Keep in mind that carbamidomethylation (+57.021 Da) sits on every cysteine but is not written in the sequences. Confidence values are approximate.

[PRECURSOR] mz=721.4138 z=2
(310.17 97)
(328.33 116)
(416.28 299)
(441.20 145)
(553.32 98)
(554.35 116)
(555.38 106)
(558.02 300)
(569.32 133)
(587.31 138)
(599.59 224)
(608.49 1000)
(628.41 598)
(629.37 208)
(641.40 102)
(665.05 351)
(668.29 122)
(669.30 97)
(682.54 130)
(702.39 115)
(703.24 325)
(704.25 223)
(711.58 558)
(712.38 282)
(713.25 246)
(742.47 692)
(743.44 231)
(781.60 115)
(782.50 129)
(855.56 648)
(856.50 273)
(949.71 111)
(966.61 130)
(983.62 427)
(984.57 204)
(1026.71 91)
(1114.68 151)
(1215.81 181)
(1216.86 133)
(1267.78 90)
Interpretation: ILTMQINPDKIR (0.99)
PTMs: none
Intensity explained: 68%
Bonds covered: 9 of 11
Protein match: Polyribonucleotide nucleotidyltransferase (pnp, A0A7V9Z4M6)
Protein positions: 556-567
Protein's organism: Thermaerobacillus caldiproteolyticus
Precursor neutral mass: 1440.813 Da
Stretches of unproven order: P8-D9, K10-I11
Assigned peaks: 310.17 b3-H2O, 328.33 b3, 416.28 y3, 441.20 b4-H2O, 558.02 y9(2+), 569.32 b5-H2O, 587.31 b5, 608.49 y10(2+), 628.41 y5, 629.37 y5 isotope, 665.05 y11(2+), 742.47 y6, 743.44 y6 isotope, 855.56 y7, 856.50 y7 isotope, 966.61 y8-NH3, 983.62 y8, 984.57 y8 isotope, 1026.71 b9, 1114.68 y9, 1215.81 y10, 1216.86 y10 isotope, 1267.78 b11

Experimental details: Source organism: Thermaerobacillus caldiproteolyticus. Secreted proteases of a thermophilic deep-sea hydrothermal vent bacterium were surveyed to understand its role in organic nitrogen degradation. The strain was grown in casein medium and the culture supernatant proteome was analysed in a single run. Conditions of this sample: strain: 1A02591; material: culture supernatant (secretome); medium: casein medium (0.3% casein, 0.2% yeast extract, artificial seawater, pH 7.5); time: 12 h growth at 55°C; extract: TCA/acetone precipitated proteins, trypsin digest; genome: JAEILW000000000. Digested with trypsin. Spectra from LTQ Orbitrap Elite, fragmentation method CID. Expect fragment mass errors of up to 0.5 m/z.